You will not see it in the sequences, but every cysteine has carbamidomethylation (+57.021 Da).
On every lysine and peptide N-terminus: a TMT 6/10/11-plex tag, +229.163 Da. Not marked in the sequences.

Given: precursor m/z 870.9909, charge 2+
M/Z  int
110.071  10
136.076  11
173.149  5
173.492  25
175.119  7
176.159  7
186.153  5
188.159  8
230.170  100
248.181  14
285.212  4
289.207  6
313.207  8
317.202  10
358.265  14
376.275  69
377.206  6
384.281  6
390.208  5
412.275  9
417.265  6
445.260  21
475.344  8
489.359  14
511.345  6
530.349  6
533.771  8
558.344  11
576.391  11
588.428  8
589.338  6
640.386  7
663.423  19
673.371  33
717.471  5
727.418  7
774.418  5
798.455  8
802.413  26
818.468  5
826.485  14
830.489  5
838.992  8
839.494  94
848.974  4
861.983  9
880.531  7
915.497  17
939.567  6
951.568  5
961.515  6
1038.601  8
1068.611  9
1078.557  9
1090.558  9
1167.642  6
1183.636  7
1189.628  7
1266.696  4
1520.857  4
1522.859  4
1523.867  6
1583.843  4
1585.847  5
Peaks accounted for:
- 376.275: y(1)+
- 475.344: y(2)+
- 576.391: y(3)+
- 663.423: y(4)+
- 826.485: y(5)+
- 939.567: y(6)+
- 1068.611: y(7)+
- 1183.636: y(8)+
- 317.202: b(1)+
- 445.260: b(2)+
- 558.344: b(3)+
- 673.371: b(4)+
- 802.413: b(5)+
- 915.497: b(6)+
- 1078.557: b(7)+
- 358.265: y(1)-H2O+
- 289.207: a(1)+
- 417.265: a(2)+
- 530.349: a(3)+
- 774.418: a(5)+
- 861.983: prec-H2O++
- 136.076: imm. Y
- 230.170: whole tag
Putative peptide: SQIDELYSTVK [99%]
Mods: only the fixed ones
Molecular formula: C72[13C]8H131N15[15N]2O25
Theoretical neutral mass: 1739.9711 Da
Precursor error: -2.2 ppm
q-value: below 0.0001
Protein match: Long-chain-fatty-acid--CoA ligase (ACSL1, A0A0B8S0C6)
Protein's organism: Sus scrofa
Order taken from the database: none
Likely also present: M[+15.9949]VVESAYEVIK, charge 2, m/z 871.49; its peaks: y(2)+ 489.359, y(3)+ 588.428, y(4)+ 717.471, y(5)+ 880.531, y(6)+ 951.568, y(7)+ 1038.601, y(8)+ 1167.642

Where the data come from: The sample is from Sus scrofa domesticus. Conditions of this sample: strain: Large White; material: myocardial tissue. The peptides come from proteins digested with trypsin. MS/MS on Orbitrap Fusion, fragmentation by HCD.